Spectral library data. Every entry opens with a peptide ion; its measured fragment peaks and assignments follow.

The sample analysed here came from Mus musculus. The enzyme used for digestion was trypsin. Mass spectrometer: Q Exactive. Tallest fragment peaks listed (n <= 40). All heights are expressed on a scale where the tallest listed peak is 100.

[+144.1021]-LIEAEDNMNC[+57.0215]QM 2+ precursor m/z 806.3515
104.0530 22 Imm-M
110.0710 32
120.0810 30
133.0430 39 Imm-C(cam)
136.0760 61
145.1090 86 tag ion
167.0810 17
175.1190 57
178.0650 25
218.1620 19
228.1830 17
229.1180 17
230.1990 21 a1+
246.1570 19
258.1930 62 b1+
260.1060 52 y2-H2O+
261.0900 34 y2-NH3+
289.0960 23
291.2150 75
301.1990 17
335.1490 32
371.2780 53 b2+
374.2170 22
374.2520 80
375.2270 19
392.2640 20
438.2510 34
445.2540 23
457.2520 29
489.2790 40
500.3200 100 b3+
535.2300 22
553.2780 25
571.3570 69 b4+
585.3100 21
602.3620 24
700.4000 39 b5+
815.4290 84 b6+
874.4090 60
929.4680 56 b7+
Certainty: high